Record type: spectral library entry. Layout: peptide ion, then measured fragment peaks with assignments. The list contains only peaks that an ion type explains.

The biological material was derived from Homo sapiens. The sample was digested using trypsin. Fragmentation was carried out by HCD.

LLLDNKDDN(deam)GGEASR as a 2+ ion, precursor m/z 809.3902
BEGIN PEAKS
	576.271 → 100 (y(6))
	227.174 → 84 (b(2))
	921.350 → 77 (y(9))
	691.298 → 74 (y(7))
	199.180 → 74 (a(2))
	696.302 → 57 (y(13)++)
	800.875 → 40 (precursor-NH3++)
	806.327 → 38 (y(8))
	753.349 → 37 (y(14)++ M+1)
	582.249 → 37 (y(11)++)
	1278.510 → 30 (y(12))
	1049.436 → 27 (y(10))
	175.119 → 27 (y(1))
	333.187 → 24 (y(3))
	1163.480 → 24 (y(11))
	639.758 → 22 (y(12)++)
	752.843 → 21 (y(14)++)
	244.092 → 17 (int(GGE))
	687.795 → 8 (y(13)-NH3++)
	525.226 → 8 (y(10)++)
	519.248 → 8 (y(5))
	342.201 → 8 (int(LLD))
END PEAKS
Est. probability: 99%

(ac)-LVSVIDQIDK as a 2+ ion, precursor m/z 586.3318
BEGIN PEAKS
	324.191 → 100 (b(3)-H2O)
	731.392 → 76 (y(6))
	917.492 → 44 (y(8))
	618.308 → 37 (y(5))
	357.176 → 32 (int(IDQ))
	255.170 → 32 (b(2))
	423.260 → 27 (b(4)-H2O)
	129.102 → 24 (y(1)-H2O)
	262.139 → 24 (y(2))
	830.463 → 23 (y(7))
	159.112 → 21 (int(VS-CO))
	169.097 → 19 (int(VS-H2O))
	503.283 → 19 (y(4))
	156.102 → 19 (b(1))
	486.256 → 17 (y(4)-NH3)
	128.107 → 16 (a(1))
	244.092 → 15 (int(DQ))
	375.224 → 15 (y(3))
	147.113 → 14 (y(1))
	187.107 → 12 (int(VS))
	130.086 → 7 (y(1)-NH3)
	229.118 → 7 (int(ID))
	342.202 → 7 (b(3))
	485.272 → 7 (y(4)-H2O)
	472.203 → 5 (int(DQID))
	456.244 → 5 (int(VIDQ))
	1016.557 → 4 (y(9))
END PEAKS
Est. probability: 99%

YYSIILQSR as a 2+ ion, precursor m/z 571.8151
BEGIN PEAKS
	816.492 → 100 (y(7))
	136.076 → 80 (imm. Y)
	299.139 → 69 (a(2))
	616.377 → 46 (y(5))
	503.293 → 31 (y(4))
	729.462 → 19 (y(6))
	327.134 → 16 (b(2))
	373.186 → 16 (y(3)-NH3)
	396.155 → 15 (b(3)-H2O)
	979.556 → 12 (y(8))
	414.165 → 11 (b(3))
	175.119 → 11 (y(1))
	390.209 → 10 (y(3))
	486.269 → 5 (y(4)-NH3)
	509.238 → 5 (b(4)-H2O)
END PEAKS
Est. probability: 99%

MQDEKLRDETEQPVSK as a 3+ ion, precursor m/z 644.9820
BEGIN PEAKS
	837.418 → 100 (y(14)++)
	104.053 → 92 (imm. M)
	129.102 → 89 (y(1)-H2O)
	234.144 → 59 (y(2))
	147.112 → 47 (y(1))
	430.265 → 41 (y(4))
	752.343 → 36 (b(12)++)
	260.105 → 33 (b(2))
	892.934 → 30 (y(15)-NH3++)
	901.450 → 30 (b(7))
	779.907 → 27 (y(13)++)
	130.086 → 23 (y(1)-NH3)
	243.078 → 21 (b(2)-NH3)
	216.134 → 20 (y(2)-H2O)
	828.912 → 18 (y(14)-NH3++)
	1015.468 → 17 (y(9)-NH3)
	102.055 → 16 (imm. E)
	101.071 → 15 (imm. Q)
	375.130 → 15 (b(3))
	715.382 → 13 (y(12)++)
	651.333 → 13 (y(11)++)
	688.313 → 13 (b(11)++)
END PEAKS
Est. probability: 99%

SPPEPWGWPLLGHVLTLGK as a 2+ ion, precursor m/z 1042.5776
BEGIN PEAKS
	157.098 → 100 (a(2))
	1147.723 → 71 (y(11))
	185.093 → 58 (b(2))
	324.156 → 44 (int(PPE))
	411.189 → 38 (b(4))
	282.146 → 32 (b(3))
	341.162 → 26 (int(PWG))
	1674.960 → 24 (y(15) M+1)
	824.501 → 22 (y(8))
	1673.955 → 21 (y(15))
	617.379 → 20 (int(PLLGHV))
	418.267 → 20 (y(4))
	531.352 → 20 (y(5))
	284.140 → 19 (int(PW))
	264.135 → 19 (b(3)-H2O)
	227.103 → 19 (int(PE))
	204.135 → 17 (y(2))
	1390.825 → 16 (y(13))
	527.242 → 15 (int(PWGW))
	256.145 → 15 (int(PW-CO))
	383.194 → 15 (a(4))
	518.310 → 13 (int(PLLGH))
	317.219 → 13 (y(3))
	767.480 → 12 (y(7))
	110.071 → 12 (imm. H)
	630.420 → 11 (y(6))
	129.103 → 10 (y(1)-H2O)
	937.424 → 10 (b(8))
	1900.053 → 10 (y(17))
	1333.803 → 10 (y(12))
	195.113 → 10 (int(PP))
	159.092 → 9 (imm. W)
	937.584 → 9 (y(9))
END PEAKS
Est. probability: 99%

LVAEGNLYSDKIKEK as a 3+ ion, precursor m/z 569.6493
BEGIN PEAKS
	185.165 → 100 (a(2))
	129.103 → 57 (y(1)-H2O)
	213.160 → 26 (b(2))
	147.113 → 21 (y(1))
	136.076 → 21 (imm. Y)
	130.086 → 15 (y(1)-NH3)
	1010.555 → 15 (y(8))
	258.145 → 14 (y(2)-H2O)
	102.056 → 12 (imm. E)
	847.491 → 12 (y(7))
	404.250 → 10 (y(3))
	276.156 → 9 (y(2))
	645.428 → 8 (y(5))
	647.855 → 8 (y(11)++)
	372.153 → 7 (int(AEGN))
END PEAKS
Est. probability: 99%